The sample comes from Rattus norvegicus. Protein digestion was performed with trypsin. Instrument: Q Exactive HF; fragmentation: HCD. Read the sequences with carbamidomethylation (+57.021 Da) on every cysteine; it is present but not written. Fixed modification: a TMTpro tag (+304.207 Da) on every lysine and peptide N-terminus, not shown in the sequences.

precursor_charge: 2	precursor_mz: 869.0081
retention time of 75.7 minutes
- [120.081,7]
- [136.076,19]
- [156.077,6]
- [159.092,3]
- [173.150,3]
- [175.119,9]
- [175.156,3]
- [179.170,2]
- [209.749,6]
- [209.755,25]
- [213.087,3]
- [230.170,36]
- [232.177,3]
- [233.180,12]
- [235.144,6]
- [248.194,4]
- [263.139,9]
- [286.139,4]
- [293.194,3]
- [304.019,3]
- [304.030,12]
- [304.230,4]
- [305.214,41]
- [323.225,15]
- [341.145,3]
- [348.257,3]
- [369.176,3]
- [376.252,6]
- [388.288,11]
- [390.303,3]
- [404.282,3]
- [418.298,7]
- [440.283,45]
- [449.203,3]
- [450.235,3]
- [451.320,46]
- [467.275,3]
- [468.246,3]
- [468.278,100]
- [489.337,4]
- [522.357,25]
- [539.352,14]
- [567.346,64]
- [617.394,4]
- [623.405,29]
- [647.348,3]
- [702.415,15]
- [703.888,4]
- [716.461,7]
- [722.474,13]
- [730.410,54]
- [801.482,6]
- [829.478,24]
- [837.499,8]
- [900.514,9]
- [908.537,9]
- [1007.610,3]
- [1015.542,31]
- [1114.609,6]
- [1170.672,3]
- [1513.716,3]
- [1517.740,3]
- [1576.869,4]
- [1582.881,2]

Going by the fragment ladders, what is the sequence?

Precursor m/z = 869.0081, charge = 2+, neutral mass = 1736.002 Da.

y ladder, starting at 19.018 for water plus a proton, read from the C-terminus:
y1 451.320: +432.302 = K(+304.21)
y2 522.357: +71.037 = A
y3 623.405: +101.048 = T
y4 722.474: +99.069 = V
y5 837.499: +115.025 = D
y6 908.537: +71.038 = A
y7 1007.610: +99.073 = V
y8 1170.672: +163.062 = Y
From the last y ion to the whole peptide (MH+): 566.34 = maybe V + Y, after taking off the terminal +304.21; order not shown

The b series is read from the N-terminus and starts from a proton (1.007):
b1 468.278: +467.271 = Y with the terminal +304.21
b2 567.346: +99.068 = V
b3 730.410: +163.064 = Y
b4 829.478: +99.068 = V
b5 900.514: +71.036 = A
b6 1015.542: +115.028 = D
b7 1114.609: +99.067 = V
Mass difference, last b ion to MH+ minus H2O: 604.39 = residues left unassigned

Assigned peptide YVYVADVTAK, theoretical mass 1736.001 Da.

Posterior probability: 99%
Annotated peaks: {"136.076": "immonium Y", "235.144": "internal VY-CO", "263.139": "internal VY", "286.139": "internal VAD", "305.214": "intact tag", "440.283": "a1+", "449.203": "internal YVAD", "451.320": "y1+", "468.278": "b1+", "522.357": "y2+", "539.352": "a2+", "567.346": "b2+", "623.405": "y3+", "702.415": "a3+", "722.474": "y4+", "730.410": "b3+", "801.482": "a4+", "829.478": "b4+", "837.499": "y5+", "900.514": "b5+", "908.537": "y6+", "1007.610": "y7+", "1015.542": "b6+", "1114.609": "b7+", "1170.672": "y8+"}